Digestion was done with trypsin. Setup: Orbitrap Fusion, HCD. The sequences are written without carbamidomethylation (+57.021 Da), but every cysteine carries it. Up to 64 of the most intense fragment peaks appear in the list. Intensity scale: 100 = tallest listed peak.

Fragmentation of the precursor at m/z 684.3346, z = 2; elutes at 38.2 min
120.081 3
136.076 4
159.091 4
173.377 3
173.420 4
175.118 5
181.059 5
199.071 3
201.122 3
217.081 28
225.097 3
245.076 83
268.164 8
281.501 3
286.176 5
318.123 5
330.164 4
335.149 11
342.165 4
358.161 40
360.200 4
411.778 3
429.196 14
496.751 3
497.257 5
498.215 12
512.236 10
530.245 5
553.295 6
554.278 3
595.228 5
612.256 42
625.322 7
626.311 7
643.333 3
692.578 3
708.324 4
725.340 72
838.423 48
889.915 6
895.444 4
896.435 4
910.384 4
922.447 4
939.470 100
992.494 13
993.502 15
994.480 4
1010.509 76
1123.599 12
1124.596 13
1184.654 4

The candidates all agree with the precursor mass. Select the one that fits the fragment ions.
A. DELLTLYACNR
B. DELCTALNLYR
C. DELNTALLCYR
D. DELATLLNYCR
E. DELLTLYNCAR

Answer: D

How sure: confident, 99%
Fragment ions:
- 136.076: imm(Y)
- 175.118: y1+
- 217.081: a2+
- 245.076: b2+
- 268.164: int. LAT-H2O
- 286.176: int. LAT
- 318.123: y2-NH3+
- 330.164: a3+
- 335.149: y2+
- 358.161: b3+
- 429.196: b4+
- 496.751: y8-H2O++
- 498.215: y3+
- 512.236: b5-H2O+
- 530.245: b5+
- 553.295: y9-H2O++
- 595.228: y4-NH3+
- 612.256: y4+
- 625.322: b6-H2O+
- 643.333: b6+
- 725.340: y5+
- 838.423: y6+
- 922.447: y7-NH3+
- 939.470: y7+
- 992.494: y8-H2O+
- 993.502: y8-H2O+ isotope
- 1010.509: y8+
- 1123.599: y9+
- 1124.596: y9+ isotope